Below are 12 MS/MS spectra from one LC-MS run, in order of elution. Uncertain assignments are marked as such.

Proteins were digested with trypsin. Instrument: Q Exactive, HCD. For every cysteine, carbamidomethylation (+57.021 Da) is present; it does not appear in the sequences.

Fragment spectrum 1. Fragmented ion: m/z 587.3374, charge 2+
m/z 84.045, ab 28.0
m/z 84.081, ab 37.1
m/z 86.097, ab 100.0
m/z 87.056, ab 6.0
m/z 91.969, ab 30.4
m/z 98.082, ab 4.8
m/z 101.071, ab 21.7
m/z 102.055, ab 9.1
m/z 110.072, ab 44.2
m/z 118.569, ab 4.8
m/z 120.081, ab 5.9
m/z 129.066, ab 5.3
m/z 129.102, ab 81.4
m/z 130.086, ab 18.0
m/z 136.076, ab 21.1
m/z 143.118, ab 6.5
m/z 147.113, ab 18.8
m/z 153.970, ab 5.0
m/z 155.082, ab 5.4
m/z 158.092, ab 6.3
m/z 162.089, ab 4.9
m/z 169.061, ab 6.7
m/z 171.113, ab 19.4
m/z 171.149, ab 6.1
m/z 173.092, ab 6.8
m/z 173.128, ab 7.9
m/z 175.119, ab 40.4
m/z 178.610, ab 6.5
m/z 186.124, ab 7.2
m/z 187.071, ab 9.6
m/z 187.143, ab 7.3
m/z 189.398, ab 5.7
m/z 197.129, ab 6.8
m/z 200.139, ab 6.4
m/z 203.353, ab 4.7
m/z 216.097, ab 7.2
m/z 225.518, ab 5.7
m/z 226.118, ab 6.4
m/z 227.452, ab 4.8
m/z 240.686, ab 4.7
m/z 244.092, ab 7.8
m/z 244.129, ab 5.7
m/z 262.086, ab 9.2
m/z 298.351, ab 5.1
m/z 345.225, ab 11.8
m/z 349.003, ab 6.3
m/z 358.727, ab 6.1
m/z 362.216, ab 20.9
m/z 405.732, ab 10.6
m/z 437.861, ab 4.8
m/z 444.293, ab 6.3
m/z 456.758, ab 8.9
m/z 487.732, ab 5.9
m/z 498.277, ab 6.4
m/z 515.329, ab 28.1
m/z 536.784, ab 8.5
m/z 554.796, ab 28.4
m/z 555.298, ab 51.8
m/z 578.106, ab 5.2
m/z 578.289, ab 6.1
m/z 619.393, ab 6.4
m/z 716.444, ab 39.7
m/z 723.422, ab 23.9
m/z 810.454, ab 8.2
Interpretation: unknown
Some peaks fit a peptide that may have been co-isolated: GGM(+15.99)TSHAAVVAR/2 at m/z 586.80, with y1 175.119, b3 262.086, y3 345.225, y4 444.293, y5 515.329, y7 723.422, y8 810.454

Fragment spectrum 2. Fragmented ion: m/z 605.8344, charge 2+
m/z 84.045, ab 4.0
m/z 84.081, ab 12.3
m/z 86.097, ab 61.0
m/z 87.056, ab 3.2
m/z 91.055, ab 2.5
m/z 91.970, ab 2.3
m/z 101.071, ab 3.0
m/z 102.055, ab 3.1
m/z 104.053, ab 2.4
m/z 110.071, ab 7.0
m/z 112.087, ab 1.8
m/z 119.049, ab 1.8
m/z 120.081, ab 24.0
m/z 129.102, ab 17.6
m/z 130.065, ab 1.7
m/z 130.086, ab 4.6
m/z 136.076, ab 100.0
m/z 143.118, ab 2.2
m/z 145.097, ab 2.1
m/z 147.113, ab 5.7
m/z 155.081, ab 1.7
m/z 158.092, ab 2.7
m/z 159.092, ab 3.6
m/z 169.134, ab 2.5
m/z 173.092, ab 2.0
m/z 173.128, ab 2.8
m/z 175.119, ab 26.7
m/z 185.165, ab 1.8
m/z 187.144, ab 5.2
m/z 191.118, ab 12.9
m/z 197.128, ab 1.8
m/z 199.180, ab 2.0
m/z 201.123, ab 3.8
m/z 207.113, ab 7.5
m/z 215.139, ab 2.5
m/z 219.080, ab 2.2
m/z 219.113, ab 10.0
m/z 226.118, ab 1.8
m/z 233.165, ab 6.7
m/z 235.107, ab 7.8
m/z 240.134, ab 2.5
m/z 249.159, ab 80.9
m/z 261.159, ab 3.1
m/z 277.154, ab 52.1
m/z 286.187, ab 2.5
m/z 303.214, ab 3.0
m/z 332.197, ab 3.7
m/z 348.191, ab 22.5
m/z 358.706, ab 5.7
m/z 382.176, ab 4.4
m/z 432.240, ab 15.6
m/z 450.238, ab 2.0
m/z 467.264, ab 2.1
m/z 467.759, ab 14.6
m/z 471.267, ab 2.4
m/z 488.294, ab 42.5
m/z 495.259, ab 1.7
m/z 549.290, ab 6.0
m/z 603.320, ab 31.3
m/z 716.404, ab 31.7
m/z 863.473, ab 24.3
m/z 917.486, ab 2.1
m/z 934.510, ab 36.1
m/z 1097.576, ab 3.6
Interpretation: none found

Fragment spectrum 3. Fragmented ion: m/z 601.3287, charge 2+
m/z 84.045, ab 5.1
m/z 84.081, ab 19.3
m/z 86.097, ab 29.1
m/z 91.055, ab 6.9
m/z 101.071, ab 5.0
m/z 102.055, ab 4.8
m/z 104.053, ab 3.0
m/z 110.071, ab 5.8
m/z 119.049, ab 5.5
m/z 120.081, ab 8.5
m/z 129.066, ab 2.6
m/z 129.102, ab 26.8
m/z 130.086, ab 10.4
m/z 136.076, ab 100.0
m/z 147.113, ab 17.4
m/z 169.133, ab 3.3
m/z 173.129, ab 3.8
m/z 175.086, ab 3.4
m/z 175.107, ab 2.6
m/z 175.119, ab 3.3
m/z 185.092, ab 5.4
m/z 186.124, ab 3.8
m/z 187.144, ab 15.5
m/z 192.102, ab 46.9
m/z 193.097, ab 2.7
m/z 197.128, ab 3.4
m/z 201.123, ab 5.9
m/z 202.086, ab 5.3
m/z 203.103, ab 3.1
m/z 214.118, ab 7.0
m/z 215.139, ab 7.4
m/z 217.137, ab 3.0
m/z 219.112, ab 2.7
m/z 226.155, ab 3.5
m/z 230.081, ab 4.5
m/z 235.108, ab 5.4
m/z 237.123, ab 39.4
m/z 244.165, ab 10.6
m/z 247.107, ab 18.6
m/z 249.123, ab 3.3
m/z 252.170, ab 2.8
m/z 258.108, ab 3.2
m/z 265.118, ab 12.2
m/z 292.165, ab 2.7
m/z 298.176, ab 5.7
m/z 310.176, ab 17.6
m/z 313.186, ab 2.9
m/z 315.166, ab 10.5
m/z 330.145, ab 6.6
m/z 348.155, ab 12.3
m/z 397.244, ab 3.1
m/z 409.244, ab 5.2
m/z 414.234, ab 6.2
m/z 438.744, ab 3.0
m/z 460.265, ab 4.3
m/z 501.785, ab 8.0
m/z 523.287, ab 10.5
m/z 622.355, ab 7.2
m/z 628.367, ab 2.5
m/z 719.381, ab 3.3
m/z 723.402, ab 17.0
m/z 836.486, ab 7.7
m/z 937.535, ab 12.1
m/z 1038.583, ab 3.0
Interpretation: TYTITSKM(+15.99)IK [strong, 85%]; something unlisted [very weak, 15%]
Interpreted peaks:
- 84.081: K-NH3 immonium
- 86.097: L/I immonium
- 104.053: M immonium
- 129.102: y1-H2O
- 130.086: y1-NH3
- 136.076: Y immonium
- 147.113: y1
- 187.144: internal-TI-CO
- 197.128: internal-TI-H2O
- 215.139: internal-TI
- 237.123: a2
- 247.107: b2-H2O
- 265.118: b2
- 348.155: b3-H2O
- 460.265: y8-H2O(2+)
- 622.355: y5
- 723.402: y6
- 836.486: y7
- 937.535: y8

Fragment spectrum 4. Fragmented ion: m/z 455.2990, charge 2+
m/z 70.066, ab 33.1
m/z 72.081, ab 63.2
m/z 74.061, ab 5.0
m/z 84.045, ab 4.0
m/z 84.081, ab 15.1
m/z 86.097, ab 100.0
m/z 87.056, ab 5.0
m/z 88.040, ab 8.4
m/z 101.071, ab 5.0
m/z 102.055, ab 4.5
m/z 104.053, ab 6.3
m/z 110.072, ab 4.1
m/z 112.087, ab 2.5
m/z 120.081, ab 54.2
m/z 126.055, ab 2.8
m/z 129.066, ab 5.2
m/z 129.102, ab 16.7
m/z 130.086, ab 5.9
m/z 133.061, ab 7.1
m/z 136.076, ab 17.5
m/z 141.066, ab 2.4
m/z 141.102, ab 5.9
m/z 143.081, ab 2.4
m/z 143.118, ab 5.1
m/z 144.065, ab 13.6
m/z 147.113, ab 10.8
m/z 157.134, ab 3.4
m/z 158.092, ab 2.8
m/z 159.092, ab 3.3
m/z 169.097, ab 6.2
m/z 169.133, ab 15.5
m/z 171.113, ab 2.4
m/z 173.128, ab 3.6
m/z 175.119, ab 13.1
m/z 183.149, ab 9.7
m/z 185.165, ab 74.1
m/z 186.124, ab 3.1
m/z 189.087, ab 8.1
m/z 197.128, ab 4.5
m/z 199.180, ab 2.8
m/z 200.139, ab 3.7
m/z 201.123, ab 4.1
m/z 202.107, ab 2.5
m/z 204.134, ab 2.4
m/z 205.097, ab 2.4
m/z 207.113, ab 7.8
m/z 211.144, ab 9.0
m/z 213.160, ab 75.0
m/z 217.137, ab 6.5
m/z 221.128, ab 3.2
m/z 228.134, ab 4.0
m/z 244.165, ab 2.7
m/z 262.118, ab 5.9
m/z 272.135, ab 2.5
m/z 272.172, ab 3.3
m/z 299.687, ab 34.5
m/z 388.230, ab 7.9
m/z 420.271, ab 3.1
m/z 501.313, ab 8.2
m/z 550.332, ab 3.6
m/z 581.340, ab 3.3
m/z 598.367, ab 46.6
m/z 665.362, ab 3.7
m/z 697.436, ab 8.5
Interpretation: VIVPLVNR [moderate, 80%]; something unlisted [very weak, 20%]
Interpreted peaks:
- 70.066: P immonium
- 72.081: V immonium
- 86.097: L/I immonium
- 87.056: N immonium
- 112.087: R-NH3 immonium
- 158.092: y1-NH3
- 169.133: internal-VP-CO
- 175.119: y1
- 183.149: internal-PL-CO
- 185.165: a2
- 197.128: internal-VP
- 211.144: internal-PL
- 213.160: b2
- 272.135: y2-NH3
- 299.687: y5(2+)
- 388.230: y3
- 501.313: y4
- 581.340: y5-NH3
- 598.367: y5
- 697.436: y6

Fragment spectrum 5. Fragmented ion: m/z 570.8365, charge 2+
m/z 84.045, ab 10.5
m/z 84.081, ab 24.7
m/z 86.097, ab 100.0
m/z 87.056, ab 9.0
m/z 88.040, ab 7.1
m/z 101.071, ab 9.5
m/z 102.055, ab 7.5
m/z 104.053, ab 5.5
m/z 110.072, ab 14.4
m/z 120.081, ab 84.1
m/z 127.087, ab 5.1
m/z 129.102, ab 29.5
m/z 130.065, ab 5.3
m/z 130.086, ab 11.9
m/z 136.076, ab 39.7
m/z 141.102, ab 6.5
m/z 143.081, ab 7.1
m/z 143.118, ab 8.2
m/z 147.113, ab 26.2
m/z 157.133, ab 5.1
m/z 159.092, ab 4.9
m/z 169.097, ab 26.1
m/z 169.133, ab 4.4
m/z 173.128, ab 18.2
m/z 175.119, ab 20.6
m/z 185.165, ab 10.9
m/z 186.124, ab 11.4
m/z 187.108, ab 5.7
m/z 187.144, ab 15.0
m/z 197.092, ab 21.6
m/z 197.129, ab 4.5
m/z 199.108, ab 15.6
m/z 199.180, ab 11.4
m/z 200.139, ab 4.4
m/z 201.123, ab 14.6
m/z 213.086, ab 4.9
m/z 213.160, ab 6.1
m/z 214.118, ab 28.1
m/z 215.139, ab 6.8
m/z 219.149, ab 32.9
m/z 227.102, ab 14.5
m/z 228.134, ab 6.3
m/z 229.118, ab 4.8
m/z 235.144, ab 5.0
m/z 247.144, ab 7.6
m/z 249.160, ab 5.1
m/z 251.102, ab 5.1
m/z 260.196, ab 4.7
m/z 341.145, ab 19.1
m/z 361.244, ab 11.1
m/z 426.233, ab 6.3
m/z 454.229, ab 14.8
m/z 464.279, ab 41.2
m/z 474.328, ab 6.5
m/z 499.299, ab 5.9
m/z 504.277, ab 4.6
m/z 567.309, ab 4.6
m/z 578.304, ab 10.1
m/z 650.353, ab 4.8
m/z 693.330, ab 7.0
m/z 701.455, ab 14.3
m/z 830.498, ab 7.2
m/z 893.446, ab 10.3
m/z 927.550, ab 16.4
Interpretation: no peptide assigned

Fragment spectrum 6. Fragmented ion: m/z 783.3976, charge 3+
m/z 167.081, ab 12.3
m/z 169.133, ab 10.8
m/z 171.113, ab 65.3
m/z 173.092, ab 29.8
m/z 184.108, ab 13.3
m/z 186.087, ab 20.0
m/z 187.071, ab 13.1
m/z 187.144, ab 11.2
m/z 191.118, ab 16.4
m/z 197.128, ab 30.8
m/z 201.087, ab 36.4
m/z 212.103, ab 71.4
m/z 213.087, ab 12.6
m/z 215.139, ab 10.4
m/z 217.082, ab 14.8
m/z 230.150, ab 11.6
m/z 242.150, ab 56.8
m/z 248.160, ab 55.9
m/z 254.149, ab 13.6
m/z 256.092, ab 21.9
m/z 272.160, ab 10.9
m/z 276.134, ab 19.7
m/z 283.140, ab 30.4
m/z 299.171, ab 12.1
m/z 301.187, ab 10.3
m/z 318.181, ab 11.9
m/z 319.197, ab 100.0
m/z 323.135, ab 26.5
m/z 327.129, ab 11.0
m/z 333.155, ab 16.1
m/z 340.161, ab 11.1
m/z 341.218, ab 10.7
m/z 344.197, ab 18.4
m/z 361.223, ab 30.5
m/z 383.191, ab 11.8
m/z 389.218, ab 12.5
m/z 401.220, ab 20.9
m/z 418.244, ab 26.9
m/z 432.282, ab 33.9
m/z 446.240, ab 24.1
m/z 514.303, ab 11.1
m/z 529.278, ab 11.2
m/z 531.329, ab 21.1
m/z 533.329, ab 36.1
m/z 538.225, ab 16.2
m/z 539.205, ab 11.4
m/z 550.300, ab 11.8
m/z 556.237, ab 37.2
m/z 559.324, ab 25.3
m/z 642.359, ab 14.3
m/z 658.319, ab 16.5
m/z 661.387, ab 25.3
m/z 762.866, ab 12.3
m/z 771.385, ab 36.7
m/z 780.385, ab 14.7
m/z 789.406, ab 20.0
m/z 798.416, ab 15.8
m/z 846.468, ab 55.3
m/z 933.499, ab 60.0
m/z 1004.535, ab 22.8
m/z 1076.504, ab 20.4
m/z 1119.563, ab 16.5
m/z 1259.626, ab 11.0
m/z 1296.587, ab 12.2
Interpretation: no reliable match

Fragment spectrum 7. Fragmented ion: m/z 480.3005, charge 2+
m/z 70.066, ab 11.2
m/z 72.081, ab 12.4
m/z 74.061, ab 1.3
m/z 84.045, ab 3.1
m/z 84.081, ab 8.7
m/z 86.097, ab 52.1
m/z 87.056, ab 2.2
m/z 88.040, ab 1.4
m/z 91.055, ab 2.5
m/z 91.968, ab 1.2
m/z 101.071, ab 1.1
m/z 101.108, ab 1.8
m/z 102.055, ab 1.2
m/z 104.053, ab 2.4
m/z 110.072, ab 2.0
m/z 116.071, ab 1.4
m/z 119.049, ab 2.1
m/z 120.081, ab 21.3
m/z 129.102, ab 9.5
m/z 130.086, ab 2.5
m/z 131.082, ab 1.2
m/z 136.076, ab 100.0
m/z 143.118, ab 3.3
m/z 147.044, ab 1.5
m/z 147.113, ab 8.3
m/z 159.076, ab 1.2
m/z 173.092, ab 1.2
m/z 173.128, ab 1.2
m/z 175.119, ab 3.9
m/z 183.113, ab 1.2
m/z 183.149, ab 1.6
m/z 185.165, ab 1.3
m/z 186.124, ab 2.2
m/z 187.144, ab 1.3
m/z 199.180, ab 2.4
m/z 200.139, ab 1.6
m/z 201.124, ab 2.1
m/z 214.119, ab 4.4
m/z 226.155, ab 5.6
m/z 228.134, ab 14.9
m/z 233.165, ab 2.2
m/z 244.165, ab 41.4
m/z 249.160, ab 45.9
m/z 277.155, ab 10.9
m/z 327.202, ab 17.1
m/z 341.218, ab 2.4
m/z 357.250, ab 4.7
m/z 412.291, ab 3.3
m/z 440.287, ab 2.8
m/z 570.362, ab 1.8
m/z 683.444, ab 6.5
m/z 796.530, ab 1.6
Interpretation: VQVLYIPK [moderate, 80%]; something unlisted [very weak, 20%]
Interpreted peaks:
- 70.066: P immonium
- 72.081: V immonium
- 84.045: Q-NH3 immonium
- 84.081: K-NH3 immonium
- 86.097: L/I immonium
- 101.071: Q immonium
- 101.108: K immonium
- 129.102: y1-H2O
- 130.086: y1-NH3
- 136.076: Y immonium
- 147.113: y1
- 200.139: a2
- 226.155: y2-H2O
- 228.134: b2
- 244.165: y2
- 249.160: internal-LY-CO
- 277.155: internal-LY
- 327.202: b3
- 341.218: internal-QVL
- 357.250: y3
- 412.291: a4
- 440.287: b4

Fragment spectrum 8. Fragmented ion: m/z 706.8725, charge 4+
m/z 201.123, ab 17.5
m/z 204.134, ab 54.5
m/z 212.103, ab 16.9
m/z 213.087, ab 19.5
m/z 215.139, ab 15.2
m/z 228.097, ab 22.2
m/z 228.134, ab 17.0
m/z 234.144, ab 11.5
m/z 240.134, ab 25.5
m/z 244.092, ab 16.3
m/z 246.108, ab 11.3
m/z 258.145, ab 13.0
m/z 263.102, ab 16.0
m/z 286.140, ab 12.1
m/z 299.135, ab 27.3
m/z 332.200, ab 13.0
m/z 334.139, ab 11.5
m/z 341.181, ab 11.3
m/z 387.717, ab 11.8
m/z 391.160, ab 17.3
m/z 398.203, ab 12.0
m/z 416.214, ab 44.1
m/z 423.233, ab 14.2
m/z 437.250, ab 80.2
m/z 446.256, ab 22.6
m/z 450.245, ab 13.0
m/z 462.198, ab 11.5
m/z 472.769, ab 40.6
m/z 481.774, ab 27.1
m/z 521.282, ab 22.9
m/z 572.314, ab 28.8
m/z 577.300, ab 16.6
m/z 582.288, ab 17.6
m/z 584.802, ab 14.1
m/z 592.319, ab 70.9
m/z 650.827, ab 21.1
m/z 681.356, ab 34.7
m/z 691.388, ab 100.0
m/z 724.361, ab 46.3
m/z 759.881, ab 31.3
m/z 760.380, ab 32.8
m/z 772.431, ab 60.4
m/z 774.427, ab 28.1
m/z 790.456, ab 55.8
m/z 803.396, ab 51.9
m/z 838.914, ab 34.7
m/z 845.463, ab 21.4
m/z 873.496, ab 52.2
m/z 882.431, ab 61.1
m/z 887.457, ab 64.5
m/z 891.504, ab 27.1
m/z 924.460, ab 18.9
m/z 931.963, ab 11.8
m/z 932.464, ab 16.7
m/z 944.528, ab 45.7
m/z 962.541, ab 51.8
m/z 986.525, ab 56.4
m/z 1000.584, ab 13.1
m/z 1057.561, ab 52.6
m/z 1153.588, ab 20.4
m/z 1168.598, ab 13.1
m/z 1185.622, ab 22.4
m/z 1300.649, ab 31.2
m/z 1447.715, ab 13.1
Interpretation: no confident match

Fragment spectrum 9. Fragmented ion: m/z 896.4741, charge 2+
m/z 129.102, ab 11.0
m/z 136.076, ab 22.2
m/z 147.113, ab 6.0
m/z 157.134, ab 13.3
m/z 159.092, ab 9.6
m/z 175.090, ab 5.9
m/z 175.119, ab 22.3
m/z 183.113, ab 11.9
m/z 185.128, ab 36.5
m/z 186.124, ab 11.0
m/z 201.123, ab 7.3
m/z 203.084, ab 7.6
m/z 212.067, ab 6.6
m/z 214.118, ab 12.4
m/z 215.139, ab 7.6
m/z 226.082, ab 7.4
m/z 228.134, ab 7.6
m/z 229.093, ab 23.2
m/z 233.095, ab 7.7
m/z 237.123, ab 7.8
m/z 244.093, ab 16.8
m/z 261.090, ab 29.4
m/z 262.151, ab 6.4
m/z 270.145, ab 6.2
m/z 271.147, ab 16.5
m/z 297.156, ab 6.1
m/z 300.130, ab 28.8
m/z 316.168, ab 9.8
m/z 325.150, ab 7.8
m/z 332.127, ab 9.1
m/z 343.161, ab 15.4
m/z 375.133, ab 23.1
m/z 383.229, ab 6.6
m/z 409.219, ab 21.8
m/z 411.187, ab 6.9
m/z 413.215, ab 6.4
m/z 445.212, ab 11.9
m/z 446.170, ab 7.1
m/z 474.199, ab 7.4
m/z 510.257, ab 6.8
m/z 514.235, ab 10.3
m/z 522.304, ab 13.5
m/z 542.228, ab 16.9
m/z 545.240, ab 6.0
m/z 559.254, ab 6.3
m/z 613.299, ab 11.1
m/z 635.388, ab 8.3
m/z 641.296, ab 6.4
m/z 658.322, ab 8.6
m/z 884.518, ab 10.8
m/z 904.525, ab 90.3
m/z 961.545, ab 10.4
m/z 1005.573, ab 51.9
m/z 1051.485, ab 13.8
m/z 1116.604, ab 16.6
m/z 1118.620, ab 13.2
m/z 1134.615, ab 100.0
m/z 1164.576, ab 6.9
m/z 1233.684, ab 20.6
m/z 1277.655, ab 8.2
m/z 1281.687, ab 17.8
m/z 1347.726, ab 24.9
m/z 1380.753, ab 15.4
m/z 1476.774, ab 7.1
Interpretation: LAMENVETPTALIFSR [very strong, 99%]
Interpreted peaks:
- 157.134: a2
- 175.090: internal-AM-CO
- 175.119: y1
- 185.128: b2
- 186.124: internal-NV-CO
- 203.084: internal-AM
- 214.118: internal-NV
- 226.082: internal-EN-H2O
- 233.095: internal-ME-CO
- 244.093: internal-EN
- 261.090: internal-ME
- 262.151: y2
- 270.145: internal-PTA
- 316.168: b3
- 325.150: internal-ENV-H2O
- 332.127: internal-AME
- 343.161: internal-ENV
- 375.133: internal-MEN
- 383.229: internal-PTAL
- 409.219: y3
- 445.212: b4
- 446.170: internal-AMEN
- 474.199: internal-MENV
- 522.304: y4
- 542.228: b5-NH3
- 559.254: b5
- 635.388: y5
- 641.296: b6-NH3
- 658.322: b6
- 904.525: y8
- 1005.573: y9
- 1116.604: y10-H2O
- 1134.615: y10
- 1233.684: y11
- 1347.726: y12
- 1476.774: y13

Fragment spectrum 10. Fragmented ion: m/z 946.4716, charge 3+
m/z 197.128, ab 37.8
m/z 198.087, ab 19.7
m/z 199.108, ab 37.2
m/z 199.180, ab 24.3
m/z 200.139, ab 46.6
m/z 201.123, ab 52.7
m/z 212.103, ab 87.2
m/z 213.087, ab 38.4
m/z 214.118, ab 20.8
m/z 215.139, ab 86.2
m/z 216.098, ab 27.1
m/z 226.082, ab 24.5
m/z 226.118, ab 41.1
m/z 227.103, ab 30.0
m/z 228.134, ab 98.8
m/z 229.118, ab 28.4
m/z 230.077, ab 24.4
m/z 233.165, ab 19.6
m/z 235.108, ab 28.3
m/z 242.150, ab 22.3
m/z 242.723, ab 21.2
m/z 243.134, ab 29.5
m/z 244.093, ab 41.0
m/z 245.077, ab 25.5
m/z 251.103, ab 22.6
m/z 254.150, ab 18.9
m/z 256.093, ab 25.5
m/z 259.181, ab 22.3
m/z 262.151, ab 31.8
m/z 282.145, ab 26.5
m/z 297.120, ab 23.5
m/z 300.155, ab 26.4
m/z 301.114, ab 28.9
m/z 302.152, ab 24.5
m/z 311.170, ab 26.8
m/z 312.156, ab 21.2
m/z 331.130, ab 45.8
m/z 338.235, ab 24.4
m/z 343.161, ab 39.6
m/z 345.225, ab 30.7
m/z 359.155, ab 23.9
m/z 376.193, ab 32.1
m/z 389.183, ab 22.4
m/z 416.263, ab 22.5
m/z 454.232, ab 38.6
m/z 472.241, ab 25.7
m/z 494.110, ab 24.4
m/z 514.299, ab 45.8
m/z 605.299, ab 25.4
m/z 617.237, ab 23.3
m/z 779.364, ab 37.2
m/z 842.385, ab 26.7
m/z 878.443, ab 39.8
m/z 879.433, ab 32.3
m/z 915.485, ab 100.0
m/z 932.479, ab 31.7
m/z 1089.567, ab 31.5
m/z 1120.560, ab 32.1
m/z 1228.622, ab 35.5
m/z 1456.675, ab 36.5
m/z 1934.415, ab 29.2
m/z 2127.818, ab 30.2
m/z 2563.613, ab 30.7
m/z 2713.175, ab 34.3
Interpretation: unknown

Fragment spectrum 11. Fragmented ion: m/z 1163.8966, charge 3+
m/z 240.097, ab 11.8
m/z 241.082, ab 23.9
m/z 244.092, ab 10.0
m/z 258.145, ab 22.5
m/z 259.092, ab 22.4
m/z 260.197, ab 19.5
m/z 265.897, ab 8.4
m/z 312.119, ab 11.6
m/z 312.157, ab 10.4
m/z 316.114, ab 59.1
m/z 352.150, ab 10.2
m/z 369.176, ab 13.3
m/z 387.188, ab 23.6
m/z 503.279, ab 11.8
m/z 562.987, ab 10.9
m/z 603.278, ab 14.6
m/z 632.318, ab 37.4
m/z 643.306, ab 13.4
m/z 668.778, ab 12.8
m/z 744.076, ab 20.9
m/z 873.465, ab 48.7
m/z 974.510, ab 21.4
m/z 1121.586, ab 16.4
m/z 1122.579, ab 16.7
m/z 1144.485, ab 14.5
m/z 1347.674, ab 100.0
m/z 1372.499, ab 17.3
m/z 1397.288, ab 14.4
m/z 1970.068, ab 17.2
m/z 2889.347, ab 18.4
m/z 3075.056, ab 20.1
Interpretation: SLGEEESQVFEAHLMILNDPEFTGAIENEIK [strong, 90%]
Interpreted peaks:
- 241.082: internal-EE-H2O
- 244.092: internal-EN
- 258.145: b3
- 259.092: internal-EE
- 260.197: y2
- 316.114: internal-GEE
- 369.176: b4-H2O
- 387.188: b4
- 503.279: y4
- 603.278: internal-PEFTGA
- 632.318: y5
- 873.465: y8
- 974.510: y9
- 1121.586: y10
- 1347.674: y12

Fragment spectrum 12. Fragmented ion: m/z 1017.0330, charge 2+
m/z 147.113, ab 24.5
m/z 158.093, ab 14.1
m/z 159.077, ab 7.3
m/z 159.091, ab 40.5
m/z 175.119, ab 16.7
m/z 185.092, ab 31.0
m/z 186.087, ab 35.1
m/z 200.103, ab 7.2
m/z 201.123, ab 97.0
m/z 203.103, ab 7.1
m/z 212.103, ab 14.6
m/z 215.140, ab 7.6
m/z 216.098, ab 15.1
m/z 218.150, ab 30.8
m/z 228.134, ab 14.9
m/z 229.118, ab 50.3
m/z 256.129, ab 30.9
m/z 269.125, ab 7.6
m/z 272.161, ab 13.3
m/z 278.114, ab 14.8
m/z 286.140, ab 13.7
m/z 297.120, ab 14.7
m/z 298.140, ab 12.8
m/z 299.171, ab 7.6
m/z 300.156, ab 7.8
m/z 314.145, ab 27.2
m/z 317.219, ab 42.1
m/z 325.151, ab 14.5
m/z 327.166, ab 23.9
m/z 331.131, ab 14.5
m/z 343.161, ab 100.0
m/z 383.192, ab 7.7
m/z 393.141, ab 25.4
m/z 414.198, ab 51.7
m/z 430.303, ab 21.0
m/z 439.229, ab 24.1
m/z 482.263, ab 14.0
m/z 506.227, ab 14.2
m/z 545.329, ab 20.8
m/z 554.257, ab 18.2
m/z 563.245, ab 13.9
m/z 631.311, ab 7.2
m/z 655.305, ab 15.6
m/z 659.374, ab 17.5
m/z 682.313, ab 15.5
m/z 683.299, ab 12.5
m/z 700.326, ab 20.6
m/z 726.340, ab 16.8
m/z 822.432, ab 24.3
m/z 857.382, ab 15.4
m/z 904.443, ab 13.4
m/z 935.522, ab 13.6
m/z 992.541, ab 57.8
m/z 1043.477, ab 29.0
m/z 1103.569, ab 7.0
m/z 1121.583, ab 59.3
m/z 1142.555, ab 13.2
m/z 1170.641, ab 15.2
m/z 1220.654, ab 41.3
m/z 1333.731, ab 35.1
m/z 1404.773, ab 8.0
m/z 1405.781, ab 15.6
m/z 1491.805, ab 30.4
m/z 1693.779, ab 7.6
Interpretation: none found